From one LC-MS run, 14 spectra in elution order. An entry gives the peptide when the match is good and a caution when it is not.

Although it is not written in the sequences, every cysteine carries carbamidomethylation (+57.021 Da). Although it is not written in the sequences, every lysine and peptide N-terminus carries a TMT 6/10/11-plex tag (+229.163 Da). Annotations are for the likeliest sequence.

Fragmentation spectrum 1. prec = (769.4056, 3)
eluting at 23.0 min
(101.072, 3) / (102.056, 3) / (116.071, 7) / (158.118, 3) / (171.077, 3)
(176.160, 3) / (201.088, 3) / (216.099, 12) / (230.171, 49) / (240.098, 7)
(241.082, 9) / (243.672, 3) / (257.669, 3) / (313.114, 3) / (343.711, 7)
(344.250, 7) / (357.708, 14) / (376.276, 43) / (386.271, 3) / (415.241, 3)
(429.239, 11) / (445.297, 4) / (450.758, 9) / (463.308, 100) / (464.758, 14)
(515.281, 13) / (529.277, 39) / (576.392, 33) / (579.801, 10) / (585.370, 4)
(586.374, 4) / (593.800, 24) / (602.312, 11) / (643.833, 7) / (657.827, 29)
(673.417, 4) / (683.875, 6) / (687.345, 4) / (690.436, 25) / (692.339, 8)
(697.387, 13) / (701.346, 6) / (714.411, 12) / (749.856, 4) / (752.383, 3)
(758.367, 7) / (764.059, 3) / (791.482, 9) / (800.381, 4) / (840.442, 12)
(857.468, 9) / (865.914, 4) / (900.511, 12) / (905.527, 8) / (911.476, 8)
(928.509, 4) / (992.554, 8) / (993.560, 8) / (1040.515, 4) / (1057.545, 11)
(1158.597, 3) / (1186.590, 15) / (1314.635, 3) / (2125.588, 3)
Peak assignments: {"376.28": "y1 +K", "463.31": "y2 +S", "576.39": "y3 +L", "690.44": "y4 +N", "791.48": "y5 +T", "905.53": "y6 +N", "992.55": "y7 +S", "386.27": "b1 +R", "257.67": "b2(2+) +Q", "585.37": "b3 +A", "714.41": "b4 +E", "357.71": "b4(2+)", "857.47": "b5 +E(me)", "429.24": "b5(2+)", "928.51": "b6 +A", "464.76": "b6(2+)", "1057.55": "b7 +E", "529.28": "b7(2+)", "1186.59": "b8 +E", "593.80": "b8(2+)", "657.83": "b9(2+) +Q", "701.35": "b10(2+) +S", "758.37": "b11(2+) +N", "865.91": "b13(2+) +TN", "445.30": "y2-H2O", "673.42": "y4-NH3", "697.39": "b4-NH3", "840.44": "b5-NH3", "911.48": "b6-NH3", "1040.52": "b7-NH3", "692.34": "b10-H2O(2+)", "749.86": "b11-NH3(2+)", "800.38": "b12-NH3(2+)", "900.51": "a6", "1158.60": "a8", "201.09": "AE internal", "216.10": "QS internal", "101.07": "imm(Q)", "102.06": "imm(E)", "230.17": "cleaved tag", "993.56": "y7+i"}
Top candidate: RQAEE(me)AEEQSNTNLSK (90%)

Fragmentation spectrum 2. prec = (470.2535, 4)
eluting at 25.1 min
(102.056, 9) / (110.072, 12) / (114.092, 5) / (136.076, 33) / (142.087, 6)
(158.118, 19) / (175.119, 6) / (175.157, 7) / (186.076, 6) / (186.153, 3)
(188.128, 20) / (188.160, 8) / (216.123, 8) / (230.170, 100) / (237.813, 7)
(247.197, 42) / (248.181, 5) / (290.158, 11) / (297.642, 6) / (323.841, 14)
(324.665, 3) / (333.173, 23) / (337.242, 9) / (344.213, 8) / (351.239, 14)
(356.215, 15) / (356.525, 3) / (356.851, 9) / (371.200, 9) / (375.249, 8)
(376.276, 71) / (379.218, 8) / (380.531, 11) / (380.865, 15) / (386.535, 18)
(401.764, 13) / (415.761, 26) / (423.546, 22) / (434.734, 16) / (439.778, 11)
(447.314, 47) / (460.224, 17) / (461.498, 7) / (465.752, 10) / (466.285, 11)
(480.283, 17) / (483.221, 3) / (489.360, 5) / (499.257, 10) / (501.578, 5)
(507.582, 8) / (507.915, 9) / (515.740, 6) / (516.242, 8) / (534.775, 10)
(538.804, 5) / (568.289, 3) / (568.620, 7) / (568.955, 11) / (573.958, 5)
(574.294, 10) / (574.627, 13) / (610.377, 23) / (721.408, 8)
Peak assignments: {"376.28": "y1 +K", "447.31": "y2 +A", "610.38": "y3 +Y", "344.21": "b1 +N", "351.24": "b2(2+) +K", "415.76": "b3(2+) +E", "499.26": "b4(2+) +E(ca)", "534.78": "b5(2+) +A", "721.41": "y4-H2O", "515.74": "y7-H2O(2+)", "465.75": "precursor-H2O(4+)", "102.06": "imm(E)", "136.08": "imm(Y)", "230.17": "cleaved tag"}
Top candidate: NKEEAAEYAK + a calcium ion in place of two protons (+37.947 Da) (site open) (90%)

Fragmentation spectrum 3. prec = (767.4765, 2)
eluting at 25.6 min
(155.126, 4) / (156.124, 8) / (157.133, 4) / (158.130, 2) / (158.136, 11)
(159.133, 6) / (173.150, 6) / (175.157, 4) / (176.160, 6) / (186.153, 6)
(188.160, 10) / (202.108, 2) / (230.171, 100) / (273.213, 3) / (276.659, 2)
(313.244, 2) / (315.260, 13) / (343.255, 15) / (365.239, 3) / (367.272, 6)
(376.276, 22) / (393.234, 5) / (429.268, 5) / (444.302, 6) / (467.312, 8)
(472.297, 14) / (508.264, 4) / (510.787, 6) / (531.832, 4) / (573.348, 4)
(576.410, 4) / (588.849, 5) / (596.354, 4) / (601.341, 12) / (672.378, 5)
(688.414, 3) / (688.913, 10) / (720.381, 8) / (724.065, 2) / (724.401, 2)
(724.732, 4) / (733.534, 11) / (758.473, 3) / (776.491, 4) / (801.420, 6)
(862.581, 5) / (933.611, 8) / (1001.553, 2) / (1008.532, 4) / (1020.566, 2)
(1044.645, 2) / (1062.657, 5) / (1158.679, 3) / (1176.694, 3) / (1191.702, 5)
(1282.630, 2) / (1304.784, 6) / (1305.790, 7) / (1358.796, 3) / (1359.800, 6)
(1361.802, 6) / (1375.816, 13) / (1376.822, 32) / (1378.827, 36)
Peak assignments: {"376.28": "y1 +K", "733.53": "y2 +K", "862.58": "y3 +E", "933.61": "y4 +A", "467.31": "y4(2+)", "1062.66": "y5 +Q(deam)", "531.83": "y5(2+)", "1191.70": "y6 +E", "596.35": "y6(2+)", "343.26": "b1 +L", "472.30": "b2 +E", "601.34": "b3 +Q(deam)", "672.38": "b4 +A", "801.42": "b5 +E", "1158.68": "b6 +K", "1044.65": "y5-H2O", "315.26": "a1", "444.30": "a2", "573.35": "a3", "758.47": "precursor-H2O(2+)", "230.17": "cleaved tag"}
Top candidate: LEQ(deam)AEKK (99%)

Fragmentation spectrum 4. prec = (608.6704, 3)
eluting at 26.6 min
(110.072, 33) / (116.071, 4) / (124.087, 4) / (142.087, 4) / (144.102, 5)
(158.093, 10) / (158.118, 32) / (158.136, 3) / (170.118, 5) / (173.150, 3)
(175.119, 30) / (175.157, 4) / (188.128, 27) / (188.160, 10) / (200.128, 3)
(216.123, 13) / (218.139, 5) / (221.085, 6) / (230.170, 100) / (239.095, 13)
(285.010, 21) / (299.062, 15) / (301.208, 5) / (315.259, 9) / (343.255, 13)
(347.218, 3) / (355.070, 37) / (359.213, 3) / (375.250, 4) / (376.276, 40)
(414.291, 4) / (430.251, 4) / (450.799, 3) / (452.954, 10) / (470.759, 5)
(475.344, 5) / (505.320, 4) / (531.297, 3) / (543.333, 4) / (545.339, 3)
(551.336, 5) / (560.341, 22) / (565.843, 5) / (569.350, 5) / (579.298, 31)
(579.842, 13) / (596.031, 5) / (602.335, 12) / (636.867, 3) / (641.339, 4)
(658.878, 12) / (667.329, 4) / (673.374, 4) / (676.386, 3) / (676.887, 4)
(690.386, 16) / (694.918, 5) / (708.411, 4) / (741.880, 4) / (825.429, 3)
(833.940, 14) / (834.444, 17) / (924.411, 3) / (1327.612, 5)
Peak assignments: {"175.12": "y1 +R", "924.41": "y8", "641.34": "y9(2+) +K", "343.26": "b1 +L", "414.29": "b2 +A", "543.33": "b3 +E", "450.80": "b4(2+) +K", "579.84": "b6(2+) +EE", "658.88": "b8(2+) +TG", "708.41": "b9(2+) +V", "158.09": "y1-NH3", "315.26": "a1", "230.17": "cleaved tag"}
Top candidate: LAEKEETGVAM(diox)R (90%)

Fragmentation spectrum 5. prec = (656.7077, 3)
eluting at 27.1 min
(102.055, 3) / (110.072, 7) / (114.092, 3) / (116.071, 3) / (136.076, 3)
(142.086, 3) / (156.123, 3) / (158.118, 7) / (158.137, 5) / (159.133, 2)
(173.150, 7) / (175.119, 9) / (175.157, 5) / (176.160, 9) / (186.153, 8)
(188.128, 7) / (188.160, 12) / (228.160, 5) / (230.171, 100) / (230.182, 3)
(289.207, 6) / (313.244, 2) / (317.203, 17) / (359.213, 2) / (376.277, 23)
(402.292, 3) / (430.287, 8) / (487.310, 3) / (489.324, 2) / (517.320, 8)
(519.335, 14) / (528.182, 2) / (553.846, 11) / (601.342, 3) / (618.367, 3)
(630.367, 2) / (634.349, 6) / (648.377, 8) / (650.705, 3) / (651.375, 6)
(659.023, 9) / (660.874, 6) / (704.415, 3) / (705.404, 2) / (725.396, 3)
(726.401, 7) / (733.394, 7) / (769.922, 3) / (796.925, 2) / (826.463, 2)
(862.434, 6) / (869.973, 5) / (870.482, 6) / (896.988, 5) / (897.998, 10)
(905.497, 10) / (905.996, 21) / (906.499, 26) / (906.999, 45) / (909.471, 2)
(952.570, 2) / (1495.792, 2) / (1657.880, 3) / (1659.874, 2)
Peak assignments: {"376.28": "y1 +K", "519.34": "y2 +E(me)", "648.38": "y3 +E", "553.85": "y5(2+) +TK", "618.37": "y6(2+) +E", "726.40": "y8(2+) +SE", "769.92": "y9(2+) +S", "826.46": "y10(2+) +L", "317.20": "b1 +S", "430.29": "b2 +L", "517.32": "b3 +S", "733.39": "b5 +SE", "862.43": "b6 +E", "660.87": "b8(2+) +TK", "725.40": "b9(2+) +E", "796.93": "b10(2+) +E(me)", "630.37": "y3-H2O", "289.21": "a1", "402.29": "a2", "489.32": "a3", "705.40": "a5", "650.71": "precursor-H2O(3+)", "102.06": "imm(E)", "230.17": "cleaved tag"}
Top candidate: SLSSEETKEE(me)K (90%)

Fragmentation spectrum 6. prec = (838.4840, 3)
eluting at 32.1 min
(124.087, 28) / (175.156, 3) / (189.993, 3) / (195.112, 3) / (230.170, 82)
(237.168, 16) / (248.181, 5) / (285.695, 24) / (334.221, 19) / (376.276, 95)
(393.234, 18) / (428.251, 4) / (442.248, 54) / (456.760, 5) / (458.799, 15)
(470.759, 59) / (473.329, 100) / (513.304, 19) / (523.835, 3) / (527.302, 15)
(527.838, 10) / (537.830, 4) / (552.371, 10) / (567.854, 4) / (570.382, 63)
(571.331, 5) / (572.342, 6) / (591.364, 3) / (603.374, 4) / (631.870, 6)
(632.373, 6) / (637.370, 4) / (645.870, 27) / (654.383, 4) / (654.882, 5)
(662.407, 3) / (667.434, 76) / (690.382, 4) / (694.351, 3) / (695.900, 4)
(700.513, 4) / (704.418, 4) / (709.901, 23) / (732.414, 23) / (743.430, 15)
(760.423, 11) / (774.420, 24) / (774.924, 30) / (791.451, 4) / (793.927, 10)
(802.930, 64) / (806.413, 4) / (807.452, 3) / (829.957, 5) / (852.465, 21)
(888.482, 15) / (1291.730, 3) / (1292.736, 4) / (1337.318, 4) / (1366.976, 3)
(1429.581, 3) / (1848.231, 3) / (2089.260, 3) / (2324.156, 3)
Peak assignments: {"376.28": "y1 +K", "473.33": "y2 +P", "237.17": "y2(2+)", "570.38": "y3 +P", "285.70": "y3(2+)", "667.43": "y4 +P", "334.22": "y4(2+)", "700.51": "b2 +LK", "458.80": "b4(2+) +SE", "537.83": "b6(2+) +GT", "645.87": "b8(2+) +SE", "709.90": "b9(2+) +Q", "774.42": "b10(2+) +E", "802.93": "b11(2+) +G", "852.47": "b12(2+) +V", "552.37": "y3-H2O", "572.34": "b7-H2O(2+)", "793.93": "b11-H2O(2+)", "195.11": "PP internal", "230.17": "cleaved tag", "774.92": "b10(2+)+i"}
Top candidate: LKSEGTSEQEGVAAPPPK selected as M+1 (99%)

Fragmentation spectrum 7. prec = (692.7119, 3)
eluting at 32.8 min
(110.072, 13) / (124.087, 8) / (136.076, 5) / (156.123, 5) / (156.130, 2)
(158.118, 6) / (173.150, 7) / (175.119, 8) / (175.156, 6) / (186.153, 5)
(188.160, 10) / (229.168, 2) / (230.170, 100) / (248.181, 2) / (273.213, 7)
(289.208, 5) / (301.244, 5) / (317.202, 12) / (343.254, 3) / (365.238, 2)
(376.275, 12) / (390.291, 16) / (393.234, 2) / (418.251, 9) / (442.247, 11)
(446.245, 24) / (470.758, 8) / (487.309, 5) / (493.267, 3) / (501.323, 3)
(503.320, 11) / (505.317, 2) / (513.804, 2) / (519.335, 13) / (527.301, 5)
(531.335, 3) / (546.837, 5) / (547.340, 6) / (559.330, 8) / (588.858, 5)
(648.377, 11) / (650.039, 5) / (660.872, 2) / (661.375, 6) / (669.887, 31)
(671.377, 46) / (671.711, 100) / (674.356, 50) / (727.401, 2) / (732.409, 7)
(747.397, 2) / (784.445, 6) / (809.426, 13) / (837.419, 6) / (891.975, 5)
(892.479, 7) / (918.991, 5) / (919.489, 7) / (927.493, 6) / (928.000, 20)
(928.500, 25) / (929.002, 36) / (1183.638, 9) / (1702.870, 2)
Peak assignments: {"376.28": "y1 +K", "519.34": "y2 +E(me)", "648.38": "y3 +E", "503.32": "y4(2+) +K", "546.84": "y5(2+) +S", "317.20": "b1 +S", "446.25": "b2 +E", "559.33": "b3 +L", "674.36": "b4 +D", "837.42": "b5 +Y", "501.32": "y2-H2O", "289.21": "a1", "418.25": "a2", "531.34": "a3", "809.43": "a5", "671.38": "precursor-CH4SO(3+)", "136.08": "imm(Y)", "230.17": "cleaved tag", "547.34": "y5(2+)+i", "671.71": "precursor-CH4SO(3+)+i"}
Top candidate: SELDYM(ox)SKEE(me)K (80%); alternatively SELDYM(ox)SKE(me)EK (10%)

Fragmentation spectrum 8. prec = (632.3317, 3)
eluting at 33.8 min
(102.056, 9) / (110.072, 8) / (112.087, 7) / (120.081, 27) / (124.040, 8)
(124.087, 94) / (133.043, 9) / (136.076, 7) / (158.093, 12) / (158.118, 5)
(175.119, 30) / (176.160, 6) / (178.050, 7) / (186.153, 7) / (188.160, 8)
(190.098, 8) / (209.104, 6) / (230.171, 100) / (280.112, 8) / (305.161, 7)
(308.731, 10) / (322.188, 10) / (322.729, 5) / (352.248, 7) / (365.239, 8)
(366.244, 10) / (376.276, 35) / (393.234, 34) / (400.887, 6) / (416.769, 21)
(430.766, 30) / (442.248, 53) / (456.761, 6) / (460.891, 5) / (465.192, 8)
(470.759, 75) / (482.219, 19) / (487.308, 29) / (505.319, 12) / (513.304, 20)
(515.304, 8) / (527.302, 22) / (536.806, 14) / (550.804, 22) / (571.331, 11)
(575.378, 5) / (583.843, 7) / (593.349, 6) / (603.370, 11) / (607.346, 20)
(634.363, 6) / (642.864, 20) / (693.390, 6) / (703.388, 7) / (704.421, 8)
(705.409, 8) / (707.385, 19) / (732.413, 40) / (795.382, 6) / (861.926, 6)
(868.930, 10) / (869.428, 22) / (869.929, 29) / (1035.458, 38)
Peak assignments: {"175.12": "y1 +R", "322.19": "y2 +F", "482.22": "y3 +C", "795.38": "y6 +LAE", "1035.46": "y8 +E(-h2o)E", "322.73": "b2(2+) +GK", "366.24": "b3(2+) +S", "430.77": "b4(2+) +E", "550.80": "b6(2+) +E(-h2o)E", "607.35": "b7(2+) +L", "642.86": "b8(2+) +A", "707.39": "b9(2+) +E", "158.09": "y1-NH3", "305.16": "y2-NH3", "465.19": "y3-NH3", "102.06": "imm(E)", "112.09": "imm(R-NH3)", "120.08": "imm(F)", "133.04": "imm(C(cam))", "230.17": "cleaved tag"}
Top candidate: GKSEE(-h2o)ELAECFR (45%); alternatively GKSEEE(-h2o)LAECFR (40%)

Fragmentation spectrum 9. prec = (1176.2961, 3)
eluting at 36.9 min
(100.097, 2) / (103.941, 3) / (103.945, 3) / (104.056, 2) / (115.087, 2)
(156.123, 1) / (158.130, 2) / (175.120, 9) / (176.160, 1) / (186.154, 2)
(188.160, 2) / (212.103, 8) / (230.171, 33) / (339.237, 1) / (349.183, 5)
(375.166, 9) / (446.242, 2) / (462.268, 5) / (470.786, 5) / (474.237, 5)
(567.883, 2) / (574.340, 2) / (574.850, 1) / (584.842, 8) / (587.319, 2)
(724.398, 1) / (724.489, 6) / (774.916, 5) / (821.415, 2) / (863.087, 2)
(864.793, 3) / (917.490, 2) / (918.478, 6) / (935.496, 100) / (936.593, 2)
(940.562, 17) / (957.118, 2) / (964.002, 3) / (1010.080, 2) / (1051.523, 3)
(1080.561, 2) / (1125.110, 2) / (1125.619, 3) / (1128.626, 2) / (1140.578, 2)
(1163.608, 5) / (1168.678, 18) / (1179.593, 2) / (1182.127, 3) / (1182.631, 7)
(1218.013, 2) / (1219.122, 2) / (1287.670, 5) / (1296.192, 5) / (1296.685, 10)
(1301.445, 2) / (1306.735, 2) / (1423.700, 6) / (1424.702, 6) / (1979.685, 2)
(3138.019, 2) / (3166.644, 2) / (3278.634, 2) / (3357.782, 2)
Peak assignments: {"175.12": "y1 +R", "349.18": "y3 +SS", "462.27": "y4 +L", "724.40": "y6 +YV", "935.50": "y8 +PN", "1163.61": "y10 +LD", "1179.59": "y19(2+)", "724.49": "b2 +HK", "940.56": "b4 +TD", "470.79": "b4(2+)", "1168.68": "b6 +LN(deam)", "584.84": "b6(2+)", "774.92": "b9(2+) +HEN", "1010.08": "b11(2+) +LK", "1182.13": "b15(2+)", "1296.19": "b17(2+) +LD", "821.42": "y7-NH3", "917.49": "y8-H2O", "918.48": "y8-NH3", "1287.67": "b17-NH3(2+)", "339.24": "a1", "212.10": "PN internal", "375.17": "PNY internal", "474.24": "PNYV internal", "574.34": "KTD internal", "587.32": "PNYVL internal", "230.17": "cleaved tag", "1182.63": "b15(2+)+i", "1296.69": "b17(2+)+i"}
Top candidate: HKTDLN(deam)HENLKGGDDLDPNYVLSSR selected as M+1 (90%)

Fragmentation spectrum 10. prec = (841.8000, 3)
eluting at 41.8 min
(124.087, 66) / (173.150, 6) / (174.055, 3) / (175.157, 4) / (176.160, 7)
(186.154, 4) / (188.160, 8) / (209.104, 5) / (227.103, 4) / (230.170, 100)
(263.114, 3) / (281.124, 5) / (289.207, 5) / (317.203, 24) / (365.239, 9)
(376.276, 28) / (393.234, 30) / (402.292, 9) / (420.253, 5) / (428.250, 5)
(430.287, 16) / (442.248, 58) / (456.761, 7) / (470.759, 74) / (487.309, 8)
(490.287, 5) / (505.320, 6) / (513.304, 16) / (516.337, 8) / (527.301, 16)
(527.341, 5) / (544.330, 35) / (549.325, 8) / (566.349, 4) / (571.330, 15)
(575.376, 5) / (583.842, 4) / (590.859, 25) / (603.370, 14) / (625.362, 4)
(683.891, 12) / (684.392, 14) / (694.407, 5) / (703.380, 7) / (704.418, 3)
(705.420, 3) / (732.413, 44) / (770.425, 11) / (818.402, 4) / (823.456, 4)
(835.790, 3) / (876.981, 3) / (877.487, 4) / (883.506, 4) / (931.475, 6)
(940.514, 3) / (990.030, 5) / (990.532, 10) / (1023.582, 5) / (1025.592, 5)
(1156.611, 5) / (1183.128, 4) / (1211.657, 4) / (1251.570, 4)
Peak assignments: {"376.28": "y1 +K", "877.49": "y13(2+)", "430.29": "b2 +LS", "527.34": "b3 +P", "770.43": "b5 +DQ", "883.51": "b6 +L", "1023.58": "b8-H2O", "402.29": "a2", "835.79": "precursor-H2O(3+)", "230.17": "cleaved tag"}
Top candidate: LSPDQLGTYLCIARNTDK (15%); alternatively SSSHRRSEALAGAPLDNAPK selected as M+1 (10%)

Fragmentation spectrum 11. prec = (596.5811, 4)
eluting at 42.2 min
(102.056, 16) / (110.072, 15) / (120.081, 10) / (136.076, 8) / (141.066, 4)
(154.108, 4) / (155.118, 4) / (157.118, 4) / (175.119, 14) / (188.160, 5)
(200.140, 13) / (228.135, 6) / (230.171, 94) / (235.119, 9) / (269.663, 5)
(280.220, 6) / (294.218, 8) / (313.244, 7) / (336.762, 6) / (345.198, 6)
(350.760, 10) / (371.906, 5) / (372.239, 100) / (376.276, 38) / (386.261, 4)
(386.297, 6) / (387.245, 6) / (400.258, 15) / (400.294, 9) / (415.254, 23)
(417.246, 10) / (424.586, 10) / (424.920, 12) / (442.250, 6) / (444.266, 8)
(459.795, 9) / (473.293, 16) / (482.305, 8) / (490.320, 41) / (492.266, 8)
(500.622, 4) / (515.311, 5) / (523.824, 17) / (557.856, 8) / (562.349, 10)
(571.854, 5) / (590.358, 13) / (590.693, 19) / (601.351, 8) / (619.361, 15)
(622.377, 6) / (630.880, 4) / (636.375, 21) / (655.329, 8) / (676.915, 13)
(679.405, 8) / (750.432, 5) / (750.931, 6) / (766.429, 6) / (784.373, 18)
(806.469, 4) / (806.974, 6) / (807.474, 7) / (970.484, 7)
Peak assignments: {"376.28": "y1 +K", "490.32": "y2 +N", "619.36": "y3 +Q(deam)", "766.43": "y4 +F", "562.35": "y5(2+) +K", "630.88": "y6(2+) +H", "679.41": "y7(2+) +P", "345.20": "b1 +D", "492.27": "b2 +F", "655.33": "b3 +Y", "784.37": "b4 +E", "473.29": "y2-NH3", "601.35": "y3-H2O", "102.06": "imm(E)", "110.07": "imm(H)", "120.08": "imm(F)", "136.08": "imm(Y)", "230.17": "cleaved tag"}
Top candidate: DFYELEPHKFQ(deam)NK (98%)

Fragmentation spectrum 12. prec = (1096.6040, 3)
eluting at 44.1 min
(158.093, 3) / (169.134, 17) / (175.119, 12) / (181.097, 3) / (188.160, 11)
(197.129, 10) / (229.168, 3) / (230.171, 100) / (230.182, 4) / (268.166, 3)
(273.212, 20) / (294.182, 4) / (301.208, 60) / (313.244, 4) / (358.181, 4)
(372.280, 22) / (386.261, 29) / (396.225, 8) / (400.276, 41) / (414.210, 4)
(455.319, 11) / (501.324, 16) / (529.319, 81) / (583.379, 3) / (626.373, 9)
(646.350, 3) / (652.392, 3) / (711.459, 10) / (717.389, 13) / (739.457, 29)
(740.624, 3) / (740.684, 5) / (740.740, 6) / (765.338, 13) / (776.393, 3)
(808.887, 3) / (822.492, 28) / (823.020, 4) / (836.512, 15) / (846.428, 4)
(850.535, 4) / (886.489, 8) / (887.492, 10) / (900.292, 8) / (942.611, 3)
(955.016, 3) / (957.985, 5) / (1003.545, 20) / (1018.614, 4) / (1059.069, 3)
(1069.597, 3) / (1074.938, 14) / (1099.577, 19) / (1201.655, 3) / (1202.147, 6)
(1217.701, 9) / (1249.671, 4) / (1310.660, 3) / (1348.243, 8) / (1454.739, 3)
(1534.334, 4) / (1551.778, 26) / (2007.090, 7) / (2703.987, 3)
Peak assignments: {"175.12": "y1 +R", "646.35": "y5", "717.39": "y6 +A", "846.43": "y7 +E", "1099.58": "y10 +PGV", "1310.66": "y12 +PN", "1454.74": "y14 +SG", "1551.78": "y15 +P", "776.39": "y15(2+)", "955.02": "y16(2+) +K", "1003.55": "y17(2+) +P", "301.21": "b1 +A", "400.28": "b2 +V", "529.32": "b3 +E", "626.37": "b4 +P", "739.46": "b5 +L", "886.49": "b6 +M(ox)", "158.09": "y1-NH3", "414.21": "y3-H2O", "1059.07": "y18-NH3(2+)", "822.49": "b6-CH4SO", "1018.61": "b8-CH4SO", "273.21": "a1", "372.28": "a2", "501.32": "a3", "711.46": "a5", "1074.94": "precursor-CH4SO(3+)", "169.13": "PV-CO internal", "197.13": "PV internal", "268.17": "PVA internal", "358.18": "PLM(ox) internal", "396.23": "PVAQ internal", "455.32": "PK internal", "583.38": "QPK internal", "850.54": "PVAQPK internal", "230.17": "cleaved tag", "887.49": "b6+i"}
Top candidate: AVEPLM(ox)PVAQPKPSGPNPGVEATLQER selected as M+1 (98%)

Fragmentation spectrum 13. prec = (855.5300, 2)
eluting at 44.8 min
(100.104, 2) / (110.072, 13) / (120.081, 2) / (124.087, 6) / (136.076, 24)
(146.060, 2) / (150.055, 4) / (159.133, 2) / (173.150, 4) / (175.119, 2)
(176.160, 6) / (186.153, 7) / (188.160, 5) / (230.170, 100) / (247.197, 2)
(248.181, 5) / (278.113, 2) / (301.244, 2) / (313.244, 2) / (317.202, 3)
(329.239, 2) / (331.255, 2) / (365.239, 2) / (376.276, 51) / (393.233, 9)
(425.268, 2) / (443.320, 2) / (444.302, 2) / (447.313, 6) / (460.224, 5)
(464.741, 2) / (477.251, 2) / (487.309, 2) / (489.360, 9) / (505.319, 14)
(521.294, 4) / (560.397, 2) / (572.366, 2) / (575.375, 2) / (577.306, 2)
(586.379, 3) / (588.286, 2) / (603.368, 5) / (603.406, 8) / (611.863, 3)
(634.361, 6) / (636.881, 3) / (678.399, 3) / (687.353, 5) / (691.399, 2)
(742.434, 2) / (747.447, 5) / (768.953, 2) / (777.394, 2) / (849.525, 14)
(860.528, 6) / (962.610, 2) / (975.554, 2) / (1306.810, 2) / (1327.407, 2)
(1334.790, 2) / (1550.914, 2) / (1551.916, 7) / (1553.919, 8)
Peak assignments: {"376.28": "y1 +K", "505.32": "y2 +E", "634.36": "y3 +E", "747.45": "y4 +I", "860.53": "y5 +L", "975.55": "y6 +D", "849.53": "b3 +FKD", "962.61": "b4 +L", "487.31": "y2-H2O", "586.38": "KDL internal", "120.08": "imm(F)", "230.17": "cleaved tag"}
Top candidate: FKDLIEEK selected as M+1 (99%)

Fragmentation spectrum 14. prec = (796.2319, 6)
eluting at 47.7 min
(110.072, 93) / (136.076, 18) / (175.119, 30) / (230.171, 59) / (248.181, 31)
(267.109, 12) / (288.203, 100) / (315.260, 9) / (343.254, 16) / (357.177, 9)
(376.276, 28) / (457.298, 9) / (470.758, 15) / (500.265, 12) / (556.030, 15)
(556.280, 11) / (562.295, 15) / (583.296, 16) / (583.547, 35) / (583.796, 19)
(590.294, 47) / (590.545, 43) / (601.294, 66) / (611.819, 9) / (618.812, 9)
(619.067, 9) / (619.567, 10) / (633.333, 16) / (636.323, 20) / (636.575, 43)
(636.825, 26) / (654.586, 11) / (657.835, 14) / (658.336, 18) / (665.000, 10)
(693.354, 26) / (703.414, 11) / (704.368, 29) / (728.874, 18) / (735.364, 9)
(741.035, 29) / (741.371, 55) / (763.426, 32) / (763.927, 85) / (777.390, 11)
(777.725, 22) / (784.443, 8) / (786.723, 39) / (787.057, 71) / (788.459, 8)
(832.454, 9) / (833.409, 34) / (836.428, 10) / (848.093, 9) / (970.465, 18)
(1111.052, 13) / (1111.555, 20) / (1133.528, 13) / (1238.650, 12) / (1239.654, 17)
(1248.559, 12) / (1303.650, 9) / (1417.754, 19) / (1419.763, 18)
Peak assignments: {"175.12": "y1 +R", "562.30": "y5", "633.33": "y6 +A", "704.37": "y7 +A", "833.41": "y8 +E", "970.47": "y9 +H", "1133.53": "y10 +Y", "1248.56": "y11 +D", "500.27": "b6(2+)", "601.29": "b8(2+) +SD", "657.84": "b9(2+) +L", "693.35": "b10(2+) +A", "728.87": "b11(2+) +A", "665.00": "b15(3+)", "1111.05": "b17(2+) +VE", "741.04": "b17(3+)", "786.72": "b18(3+) +H", "848.09": "b20(3+) +IA", "357.18": "ELN internal", "110.07": "imm(H)", "136.08": "imm(Y)", "230.17": "cleaved tag", "658.34": "b9(2+)+i", "741.37": "b17(3+)+i", "787.06": "b18(3+)+i", "1111.56": "b17(2+)+i"}
Top candidate: RHEAFESDLAAHQDRVEHIAALAQELNELDYHEAASVNSR selected as M+1 (85%)

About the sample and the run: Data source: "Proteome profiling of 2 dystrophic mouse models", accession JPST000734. Species sampled: Mus musculus. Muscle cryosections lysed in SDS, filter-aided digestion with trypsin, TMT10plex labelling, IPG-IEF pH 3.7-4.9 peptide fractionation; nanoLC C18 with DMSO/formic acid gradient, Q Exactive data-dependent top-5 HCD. Sample conditions: strain: C57BL/6 background; material: tibialis anterior muscle; health: mixed: healthy and Duchenne muscular dystrophy models; time: 16 weeks of age; multiplexed genotypes: wild type, mdx, mdx52 (3 mice each); fraction: IEF fraction 71. Proteolysis: trypsin. Spectra were acquired by HCD fragmentation; the instrument was Q Exactive.